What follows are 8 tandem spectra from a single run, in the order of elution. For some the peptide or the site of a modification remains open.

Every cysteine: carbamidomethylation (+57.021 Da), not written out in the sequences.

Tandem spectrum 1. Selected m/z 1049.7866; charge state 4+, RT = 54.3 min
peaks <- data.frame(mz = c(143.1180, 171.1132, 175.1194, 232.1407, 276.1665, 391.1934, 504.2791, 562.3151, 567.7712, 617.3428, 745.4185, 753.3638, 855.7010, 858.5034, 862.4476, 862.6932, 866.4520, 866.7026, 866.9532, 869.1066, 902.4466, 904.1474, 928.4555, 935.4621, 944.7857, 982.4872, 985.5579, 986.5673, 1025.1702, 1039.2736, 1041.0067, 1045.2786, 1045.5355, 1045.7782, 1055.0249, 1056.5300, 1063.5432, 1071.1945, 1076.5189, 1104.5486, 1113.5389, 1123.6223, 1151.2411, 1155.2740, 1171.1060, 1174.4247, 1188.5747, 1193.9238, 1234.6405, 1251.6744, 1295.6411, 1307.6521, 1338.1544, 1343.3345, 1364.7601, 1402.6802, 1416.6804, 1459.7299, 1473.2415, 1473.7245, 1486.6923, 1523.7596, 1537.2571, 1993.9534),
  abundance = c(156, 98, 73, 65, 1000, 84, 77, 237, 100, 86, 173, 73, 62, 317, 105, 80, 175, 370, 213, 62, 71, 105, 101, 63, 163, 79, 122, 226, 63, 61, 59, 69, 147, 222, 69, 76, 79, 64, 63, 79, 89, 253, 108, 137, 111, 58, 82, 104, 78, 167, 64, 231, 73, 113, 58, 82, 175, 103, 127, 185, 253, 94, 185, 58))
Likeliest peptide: AVETAFN[Deamidated]GRQQPADAAARPGVHETLNEIQHQLQLLDTR
Confidence in the match: likely, 75%
Close rivals: AVETAFNGRQ[Deamidated]QPADAAARPGVHETLNEIQHQLQLLDTR (unlikely, 10%); AVETAFNGRQQ[Deamidated]PADAAARPGVHETLNEIQHQLQLLDTR (unlikely, 5%)
The peaks do not settle the modification site.
Explained peaks for the leading candidate:
y2 276.1665
y7 858.5034
b14 1486.6923
y9 1123.6223
y9²⁺ 562.3151
b36³⁺ 1307.6521
y8 986.5673
p-NH3⁴⁺ iso1 1045.7782
b29²⁺ 1537.2571
b27²⁺ 1416.6804
y6 745.4185
y10 1251.6744
b27³⁺ 944.7857
a2 143.1180
p-NH3⁴⁺ 1045.5355
b28²⁺ 1473.2415
y20²⁺ 1171.1060
b32³⁺ 1151.2411
y24³⁺ 904.1474
b33³⁺ 1193.9238
b18²⁺ 928.4555
b2 171.1132
b31³⁺ 1113.5389
y10-H2O²⁺ 617.3428
y3 391.1934
b28³⁺ 982.4872
y10-NH3 1234.6405
y4 504.2791
y1 175.1194
b21²⁺ 1055.0249
p-H2O⁴⁺ 1045.2786
b29³⁺ 1025.1702
y11 1364.7601

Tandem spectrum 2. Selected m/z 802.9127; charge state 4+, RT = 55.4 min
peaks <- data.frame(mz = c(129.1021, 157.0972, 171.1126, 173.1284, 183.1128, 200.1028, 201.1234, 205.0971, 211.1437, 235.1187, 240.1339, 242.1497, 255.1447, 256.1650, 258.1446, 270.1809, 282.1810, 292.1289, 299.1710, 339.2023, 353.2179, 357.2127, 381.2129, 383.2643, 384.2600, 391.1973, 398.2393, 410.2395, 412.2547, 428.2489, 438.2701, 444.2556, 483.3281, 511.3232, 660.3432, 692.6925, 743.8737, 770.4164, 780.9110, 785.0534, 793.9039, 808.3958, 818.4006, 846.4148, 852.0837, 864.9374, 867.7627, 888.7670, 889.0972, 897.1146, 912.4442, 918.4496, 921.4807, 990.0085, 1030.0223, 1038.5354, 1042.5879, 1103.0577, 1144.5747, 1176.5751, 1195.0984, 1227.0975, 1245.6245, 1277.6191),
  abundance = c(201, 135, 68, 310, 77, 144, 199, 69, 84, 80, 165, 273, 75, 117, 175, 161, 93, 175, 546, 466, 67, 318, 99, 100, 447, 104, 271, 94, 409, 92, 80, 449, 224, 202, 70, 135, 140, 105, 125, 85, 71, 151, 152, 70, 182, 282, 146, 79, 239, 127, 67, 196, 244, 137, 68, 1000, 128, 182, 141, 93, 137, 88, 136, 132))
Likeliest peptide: VGVTVAQTTM[Oxidation]EPHLLEACVRDVLNDTAPR
Confidence in the match: confident, 99%
Explained peaks:
y18²⁺ 1038.5354
int. VAQ 299.1710
b4-H2O 339.2023
y4 444.2556
b4 357.2127
int. VT-CO 173.1284
y15²⁺ 864.9374
y16²⁺ 921.4807
a2 129.1021
int. VT 201.1234
y24³⁺ 918.4496
y22³⁺ 852.0837
y19²⁺ 1103.0577
int. GVT 258.1446
int. GVT-H2O 240.1339
y21³⁺ 818.4006
y14²⁺ 808.3958
int. AQ 200.1028
y20-CH4SO²⁺ 1144.5747
y13²⁺ 743.8737
y21-CH4SO²⁺ 1195.0984
y17²⁺ 990.0085
y22-CH4SO²⁺ 1245.6245
y18³⁺ 692.6925
b2 157.0972
y22²⁺ 1277.6191
b3 256.1650
y20²⁺ 1176.5751
y21²⁺ 1227.0975
int. PH 235.1187
b5-H2O 438.2701
int. VT-H2O 183.1128
y2-NH3 255.1447
y17³⁺ 660.3432
int. VA 171.1126
y18-NH3²⁺ 1030.0223

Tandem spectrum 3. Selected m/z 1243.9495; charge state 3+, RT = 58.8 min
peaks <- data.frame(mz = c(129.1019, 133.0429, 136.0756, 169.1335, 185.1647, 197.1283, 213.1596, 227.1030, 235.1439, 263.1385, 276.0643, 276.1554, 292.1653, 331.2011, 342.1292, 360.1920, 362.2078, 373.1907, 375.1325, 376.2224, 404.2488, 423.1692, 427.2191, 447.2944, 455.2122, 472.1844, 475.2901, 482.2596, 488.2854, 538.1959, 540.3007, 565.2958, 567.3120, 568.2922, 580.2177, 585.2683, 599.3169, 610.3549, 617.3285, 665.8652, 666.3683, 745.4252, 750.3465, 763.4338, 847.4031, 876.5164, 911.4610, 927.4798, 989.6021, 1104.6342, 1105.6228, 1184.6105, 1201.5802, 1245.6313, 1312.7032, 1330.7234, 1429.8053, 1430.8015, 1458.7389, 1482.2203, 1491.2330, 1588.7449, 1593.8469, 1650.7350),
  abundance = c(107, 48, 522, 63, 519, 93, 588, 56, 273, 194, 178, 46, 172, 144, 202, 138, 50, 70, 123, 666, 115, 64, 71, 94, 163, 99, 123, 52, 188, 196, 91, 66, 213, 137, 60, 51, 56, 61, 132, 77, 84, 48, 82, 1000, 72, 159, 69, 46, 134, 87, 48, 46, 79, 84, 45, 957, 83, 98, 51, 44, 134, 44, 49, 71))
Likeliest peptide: LVYVCDPVLGDKWDGEGSM[Oxidation]YVPEDLLPVYKEK
Confidence in the match: probable, 90%
Explained peaks:
y6 763.4338
y11 1330.7234
b3 376.2224
b2 213.1596
Imm-Y 136.0756
a2 185.1647
int. VY-CO 235.1439
y4 567.3120
int. PED 342.1292
int. YVCD 538.1959
int. VY 263.1385
int. PVYK 488.2854
int. CD 276.0643
int. YK 292.1653
int. PEDL 455.2122
y7 876.5164
int. YVP 360.1920
y8 989.6021
int. PVYKE 617.3285
b4 475.2901
int. VCD 375.1325
y3 404.2488
y1-H2O 129.1019
int. VCDP 472.1844
a4 447.2944
int. PV 197.1283
y9 1104.6342
y11²⁺ iso1 666.3683
b6 750.3465
y11²⁺ 665.8652
b7 847.4031
int. YVC 423.1692
int. PV-CO 169.1335
int. PVLGDK 610.3549
int. PE 227.1030
int. PVLGD 482.2596
int. VYV 362.2078
Imm-C(cam) 133.0429
y6-H2O 745.4252
y2 276.1554
y11-H2O 1312.7032
y26-NH3²⁺ 1482.2203

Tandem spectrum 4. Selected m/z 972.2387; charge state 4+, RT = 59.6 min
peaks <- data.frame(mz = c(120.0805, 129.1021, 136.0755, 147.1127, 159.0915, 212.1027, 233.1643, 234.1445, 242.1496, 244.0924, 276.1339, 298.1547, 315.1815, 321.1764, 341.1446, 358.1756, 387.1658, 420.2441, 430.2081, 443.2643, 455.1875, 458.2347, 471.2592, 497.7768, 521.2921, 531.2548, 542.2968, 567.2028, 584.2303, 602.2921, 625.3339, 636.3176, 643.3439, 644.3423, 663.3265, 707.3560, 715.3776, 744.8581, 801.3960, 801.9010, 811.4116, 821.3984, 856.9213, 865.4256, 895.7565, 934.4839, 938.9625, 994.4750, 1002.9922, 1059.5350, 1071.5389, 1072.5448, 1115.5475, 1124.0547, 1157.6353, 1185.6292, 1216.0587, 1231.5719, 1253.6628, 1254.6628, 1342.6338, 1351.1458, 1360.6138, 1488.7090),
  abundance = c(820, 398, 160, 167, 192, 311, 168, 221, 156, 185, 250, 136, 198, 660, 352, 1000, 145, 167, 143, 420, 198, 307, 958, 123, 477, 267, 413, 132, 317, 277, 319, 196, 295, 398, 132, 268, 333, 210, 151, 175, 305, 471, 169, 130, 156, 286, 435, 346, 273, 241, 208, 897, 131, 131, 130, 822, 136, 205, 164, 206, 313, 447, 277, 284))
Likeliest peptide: [Gln->pyro-Glu]-QVFLATWKDIPNENELQFQIKECHLNADTVSSK
Confidence in the match: confident, 99%
Explained peaks:
b3 358.1756
b4 471.2592
b9 1072.5448
b10 1185.6292
Imm-F 120.0805
y3 321.1764
y5 521.2921
y8 821.3984
y23²⁺ 1351.1458
y16²⁺ 938.9625
a4 443.2643
b5 542.2968
y1-H2O 129.1021
int. PNE 341.1446
y17-NH3²⁺ 994.4750
b6-H2O 625.3339
int. PNENE 584.2303
y23-NH3²⁺ 1342.6338
int. PN 212.1027
b7-H2O 811.4116
b6 643.3439
y9 934.4839
y13 1488.7090
y12 1360.6138
y17²⁺ 1002.9922
y7 707.3560
int. TWKD 531.2548
int. QF 276.1339
y18²⁺ 1059.5350
y2 234.1445
y13²⁺ 744.8581
y10 1071.5389
y11 1231.5719
int. WK 315.1815
int. PNEN 455.1875
y6 636.3176
Imm-W 159.0915
int. NE 244.0924
y14²⁺ iso1 801.9010
y15-NH3²⁺ 856.9213
y4 420.2441
y1 147.1127
int. LQ 242.1496
y14²⁺ 801.3960
int. WKD 430.2081
y28³⁺ 1115.5475
y19²⁺ 1124.0547
a10 1157.6353
y15²⁺ 865.4256

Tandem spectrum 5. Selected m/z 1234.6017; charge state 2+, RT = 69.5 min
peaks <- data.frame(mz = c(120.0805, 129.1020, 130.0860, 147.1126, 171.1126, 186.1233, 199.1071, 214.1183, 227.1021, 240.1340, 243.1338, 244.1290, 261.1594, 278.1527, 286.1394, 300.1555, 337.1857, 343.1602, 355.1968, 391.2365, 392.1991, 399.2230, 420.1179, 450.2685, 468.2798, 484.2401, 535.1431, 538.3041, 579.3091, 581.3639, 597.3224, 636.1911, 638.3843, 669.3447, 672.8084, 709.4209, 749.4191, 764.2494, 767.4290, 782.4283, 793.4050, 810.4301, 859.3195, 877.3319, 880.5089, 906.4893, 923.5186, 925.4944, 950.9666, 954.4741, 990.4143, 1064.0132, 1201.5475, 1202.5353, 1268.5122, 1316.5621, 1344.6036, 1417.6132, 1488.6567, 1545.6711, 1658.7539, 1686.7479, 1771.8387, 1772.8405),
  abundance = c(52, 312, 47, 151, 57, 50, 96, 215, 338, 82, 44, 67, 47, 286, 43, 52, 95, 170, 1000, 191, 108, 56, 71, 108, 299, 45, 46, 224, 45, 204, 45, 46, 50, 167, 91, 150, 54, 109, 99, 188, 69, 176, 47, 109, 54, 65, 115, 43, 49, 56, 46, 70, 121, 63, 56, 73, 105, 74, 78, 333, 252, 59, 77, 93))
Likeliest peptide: [Carbamyl]-GLEPEKIIGATDSCGDLMFLMK
Confidence in the match: confident, 99%
Explained peaks:
int. PEK 355.1968
int. EP 227.1021
y14 1545.6711
y1-H2O 129.1020
int. PEKI 468.2798
y2 278.1527
y15 1658.7539
y4 538.3041
b2 214.1183
int. PEKII 581.3639
y3 391.2365
y6 782.4283
b7 810.4301
b3 343.1602
y5 669.3447
y1 147.1126
y10 1201.5475
b8 923.5186
int. LMF 392.1991
int. EP-CO 199.1071
int. PEK-H2O 337.1857
y16 iso1 1772.8405
y13 1488.6567
y16 1771.8387
y12 1417.6132
y11 1316.5621
int. DSCG 420.1179
b7-NH3 793.4050
b8-NH3 906.4893
b16 1686.7479
int. IG 171.1126
y8 954.4741
Imm-F 120.0805
int. PEKIIG 638.3843
a2 186.1233
y1-NH3 130.0860
int. FL 261.1594
int. EPEK 484.2401
int. LE 243.1338
int. GDL 286.1394

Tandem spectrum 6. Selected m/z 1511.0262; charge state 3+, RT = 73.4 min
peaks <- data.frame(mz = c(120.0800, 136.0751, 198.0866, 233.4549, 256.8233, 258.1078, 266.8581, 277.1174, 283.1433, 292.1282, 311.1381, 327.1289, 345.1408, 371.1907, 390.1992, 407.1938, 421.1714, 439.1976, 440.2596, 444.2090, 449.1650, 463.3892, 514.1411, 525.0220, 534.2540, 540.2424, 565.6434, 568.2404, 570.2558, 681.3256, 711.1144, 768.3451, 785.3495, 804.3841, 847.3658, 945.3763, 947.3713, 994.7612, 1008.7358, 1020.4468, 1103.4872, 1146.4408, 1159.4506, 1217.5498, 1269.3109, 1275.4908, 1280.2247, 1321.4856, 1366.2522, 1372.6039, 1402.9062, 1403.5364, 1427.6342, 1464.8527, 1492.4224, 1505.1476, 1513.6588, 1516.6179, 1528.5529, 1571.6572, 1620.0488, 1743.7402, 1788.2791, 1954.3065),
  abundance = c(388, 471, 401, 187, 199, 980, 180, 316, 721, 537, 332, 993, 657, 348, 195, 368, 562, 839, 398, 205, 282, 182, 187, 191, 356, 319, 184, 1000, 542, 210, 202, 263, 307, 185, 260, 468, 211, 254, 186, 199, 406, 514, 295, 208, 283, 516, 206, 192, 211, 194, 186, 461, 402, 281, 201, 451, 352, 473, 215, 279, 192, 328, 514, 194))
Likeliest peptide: FYQEIFESPFLTETGEYYKQEASNLLQESNCSQYMEK
Confidence in the match: probable, 90%
Explained peaks:
b4 568.2404
int. QES-H2O 327.1289
b3 439.1976
a2 283.1433
int. QES 345.1408
int. YQE 421.1714
y4 570.2558
y10 1275.4908
y9 1146.4408
y12 1516.6179
Imm-Y 136.0751
y7 945.3763
y11 1403.5364
Imm-F 120.0800
y3 407.1938
int. YQEI 534.2540
int. QEI 371.1907
b2 311.1381
y14 1743.7402
a4 540.2424
y4-NH3²⁺ 277.1174
y6 785.3495
b5 681.3256
int. EIF 390.1992

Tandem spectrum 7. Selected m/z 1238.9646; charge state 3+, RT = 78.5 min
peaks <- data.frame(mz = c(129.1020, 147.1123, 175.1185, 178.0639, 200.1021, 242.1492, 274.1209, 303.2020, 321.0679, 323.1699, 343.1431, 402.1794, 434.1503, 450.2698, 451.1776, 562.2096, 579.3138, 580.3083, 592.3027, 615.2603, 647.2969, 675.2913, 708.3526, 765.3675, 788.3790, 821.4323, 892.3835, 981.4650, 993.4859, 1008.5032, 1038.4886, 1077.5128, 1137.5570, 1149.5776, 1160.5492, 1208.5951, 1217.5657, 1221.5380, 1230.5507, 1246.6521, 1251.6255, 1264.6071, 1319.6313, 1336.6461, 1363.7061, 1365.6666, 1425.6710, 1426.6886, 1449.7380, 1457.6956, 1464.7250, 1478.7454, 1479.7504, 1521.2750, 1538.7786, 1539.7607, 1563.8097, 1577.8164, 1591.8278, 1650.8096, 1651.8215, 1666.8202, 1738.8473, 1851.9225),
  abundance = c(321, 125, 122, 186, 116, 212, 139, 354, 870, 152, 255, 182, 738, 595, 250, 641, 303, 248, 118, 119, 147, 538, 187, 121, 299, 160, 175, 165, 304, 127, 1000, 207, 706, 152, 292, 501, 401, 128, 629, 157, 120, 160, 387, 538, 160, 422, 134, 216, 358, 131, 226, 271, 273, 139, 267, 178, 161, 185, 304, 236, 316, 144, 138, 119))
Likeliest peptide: CCLQLITDRPPAIQEELDLIQAVGCLEEFGVK
Confidence in the match: confident, 99%
Explained peaks:
y9 1038.4886
b2 321.0679
b3 434.1503
y10 1137.5570
b4 562.2096
y4 450.2698
y12 1336.6461
b5 675.2913
y11 1208.5951
y12-NH3 1319.6313
y13 1449.7380
y3 303.2020
y1-H2O 129.1020
y5 579.3138
b6 788.3790
b9 1160.5492
b13 1538.7786
int. LQ 242.1492
y6 708.3526
int. CLQ 402.1794
y8 981.4650
y7 821.4323
a5 647.2969
b14 1666.8202
int. CL 274.1209
y1 147.1123
int. QA 200.1021

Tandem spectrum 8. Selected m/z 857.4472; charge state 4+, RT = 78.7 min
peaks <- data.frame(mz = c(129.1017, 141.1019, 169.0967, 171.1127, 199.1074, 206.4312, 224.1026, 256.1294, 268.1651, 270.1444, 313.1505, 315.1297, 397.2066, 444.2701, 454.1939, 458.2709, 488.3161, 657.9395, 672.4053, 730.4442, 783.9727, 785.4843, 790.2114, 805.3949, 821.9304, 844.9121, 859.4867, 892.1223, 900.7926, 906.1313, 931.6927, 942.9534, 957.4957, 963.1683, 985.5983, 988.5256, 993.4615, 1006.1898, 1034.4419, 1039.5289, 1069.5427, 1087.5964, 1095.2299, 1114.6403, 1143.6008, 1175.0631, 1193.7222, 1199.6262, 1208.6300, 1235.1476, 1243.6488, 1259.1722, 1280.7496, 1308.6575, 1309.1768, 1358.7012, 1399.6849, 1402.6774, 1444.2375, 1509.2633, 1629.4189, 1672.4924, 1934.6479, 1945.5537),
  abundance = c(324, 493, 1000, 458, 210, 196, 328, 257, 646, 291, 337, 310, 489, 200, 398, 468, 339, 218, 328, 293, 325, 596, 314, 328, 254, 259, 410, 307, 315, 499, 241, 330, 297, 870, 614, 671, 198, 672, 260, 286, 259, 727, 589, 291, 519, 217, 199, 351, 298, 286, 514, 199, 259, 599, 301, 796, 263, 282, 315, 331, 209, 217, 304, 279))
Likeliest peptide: [Carbamyl]-TPAVEGLTEAEEEELRAELTKVEEEIVTLR
Confidence in the match: probable, 90%
Explained peaks:
y23²⁺ 1358.7012
y9 1087.5964
y8 988.5256
int. PAV 268.1651
y19²⁺ 1143.6008
y21²⁺ 1243.6488
y23³⁺ 906.1313
int. PAVE 397.2066
y7 859.4867
y20-NH3²⁺ 1199.6262
y4 488.3161
b3 313.1505
b2-H2O 224.1026
y6 730.4442
y21-NH3²⁺ 1235.1476

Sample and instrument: The biological source of the sample is Homo sapiens. Sample details: clinical group: histologically normal; time: fetal; material: testis; extract: basic reversed-phase peptide fractionation; method: basic reversed-phase fractionation, LTQ Orbitrap Elite; fraction: 23. The peptides come from proteins digested with trypsin. Acquired with HCD fragmentation.